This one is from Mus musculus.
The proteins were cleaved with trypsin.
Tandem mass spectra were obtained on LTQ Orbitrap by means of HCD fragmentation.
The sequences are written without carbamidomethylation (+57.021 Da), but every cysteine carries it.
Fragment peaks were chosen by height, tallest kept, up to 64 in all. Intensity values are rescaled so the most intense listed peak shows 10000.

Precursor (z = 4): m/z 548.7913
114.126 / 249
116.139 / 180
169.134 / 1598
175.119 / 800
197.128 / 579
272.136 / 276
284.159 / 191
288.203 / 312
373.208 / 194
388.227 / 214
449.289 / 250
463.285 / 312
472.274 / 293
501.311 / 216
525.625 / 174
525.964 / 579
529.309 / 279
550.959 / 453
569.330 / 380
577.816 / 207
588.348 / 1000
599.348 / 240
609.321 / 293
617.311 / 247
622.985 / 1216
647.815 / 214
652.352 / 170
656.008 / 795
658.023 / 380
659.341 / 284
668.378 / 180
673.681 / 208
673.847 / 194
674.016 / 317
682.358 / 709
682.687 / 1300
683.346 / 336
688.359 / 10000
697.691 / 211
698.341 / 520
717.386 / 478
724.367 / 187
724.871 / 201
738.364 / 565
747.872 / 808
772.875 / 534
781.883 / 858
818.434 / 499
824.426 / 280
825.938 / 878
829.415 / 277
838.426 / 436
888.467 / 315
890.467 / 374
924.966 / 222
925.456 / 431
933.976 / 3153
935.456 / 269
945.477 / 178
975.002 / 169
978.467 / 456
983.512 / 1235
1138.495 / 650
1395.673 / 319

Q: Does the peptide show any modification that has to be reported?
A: Yes. The peptide carries the following: dimethylation on the N-terminus, dimethylation on K6 and dimethylation on K9.

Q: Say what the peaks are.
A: 175.119 y(1) +R, 388.227 y(3) +VN, 501.311 y(4) +L, 588.348 y(5) +S, 717.386 y(6) +E, 818.434 y(7) +T, 978.467 y(8) +C, 1138.495 y(9) +C, 647.815 y(10)++ +K[Dimethyl], 1395.673 y(11) +T, 698.341 y(11)++, 747.872 y(12)++ +V, 825.938 y(13)++ +K[Dimethyl], 550.959 y(13)+++, 890.467 y(14)++ +E, 933.976 y(15)++ +S, 622.985 y(15)+++, 983.512 y(16)++ +V, 656.008 y(16)+++, 688.359 y(17)+++ +P, 272.136 y(2)-NH3, 924.966 y(15)-H2O++, 925.456 y(15)-NH3++, 975.002 y(16)-NH3++, 169.134 int. PV-CO, 197.128 int. PV, 284.159 int. PVS, 373.208 int. SEK[Dimethyl], 472.274 int. VSEK[Dimethyl], 569.330 int. PVSEK[Dimethyl]

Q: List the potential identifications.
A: [Dimethyl]-TPVSEK[Dimethyl]VTK[Dimethyl]CCTESLVNR (0.90)

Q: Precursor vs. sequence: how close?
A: The calculated m/z equals 548.7908; accordingly, the error equals +0.9 ppm.

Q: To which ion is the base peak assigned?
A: You are looking at y(17)+++ at m/z 688.359, which corresponds to the last 17 residues (PVSEKVTKCCTESLVNR), charge 3+.

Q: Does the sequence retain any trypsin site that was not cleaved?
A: None were missed.

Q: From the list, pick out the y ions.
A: y1, y3, y4, y5, y6, y7, y8, y9, y10, y11, y12, y13, y14, y15, y16 and y17.